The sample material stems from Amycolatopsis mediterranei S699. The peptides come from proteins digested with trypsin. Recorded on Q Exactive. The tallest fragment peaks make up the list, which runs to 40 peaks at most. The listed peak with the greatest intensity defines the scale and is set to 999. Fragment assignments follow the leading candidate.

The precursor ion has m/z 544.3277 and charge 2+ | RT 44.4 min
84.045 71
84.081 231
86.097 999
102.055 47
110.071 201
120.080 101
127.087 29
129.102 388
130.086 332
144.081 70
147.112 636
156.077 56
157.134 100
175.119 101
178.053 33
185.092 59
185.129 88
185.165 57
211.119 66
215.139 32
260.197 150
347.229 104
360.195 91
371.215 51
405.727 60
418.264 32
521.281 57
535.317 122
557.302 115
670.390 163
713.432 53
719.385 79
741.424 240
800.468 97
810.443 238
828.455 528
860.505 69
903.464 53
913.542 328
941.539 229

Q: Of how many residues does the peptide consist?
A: 10 residues in total.

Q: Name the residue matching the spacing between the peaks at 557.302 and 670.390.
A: It works out to 113.088, which fits leucine or isoleucine (L/I) (residue mass 113.084).

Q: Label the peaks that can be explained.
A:
84.045  imm(E-H2O)
84.081  imm(K-NH3)
86.097  imm(L/I)
102.055  imm(E)
129.102  y1-H2O
130.086  y1-NH3
147.112  y1
157.134  internal-LA-CO
185.129  internal-LA
211.119  b2-NH3
260.197  y2
347.229  y3
371.215  b7 2+
405.727  b8-H2O 2+
418.264  y4
535.317  precursor-H2O 2+
557.302  b5
670.390  b6
713.432  a7
741.424  b7
810.443  b8-H2O
828.455  b8
860.505  y8
913.542  a9
941.539  b9

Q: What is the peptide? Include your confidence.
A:
1) ARSELLASIK | 0.99

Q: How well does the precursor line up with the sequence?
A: Theoretical m/z 544.3271; mass error +1.0 ppm.

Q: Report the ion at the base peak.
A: At m/z 86.097 the ion is imm(L/I), which denotes the immonium ion of leucine or isoleucine.

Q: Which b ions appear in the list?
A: b5, b6, b7, b8 and b9.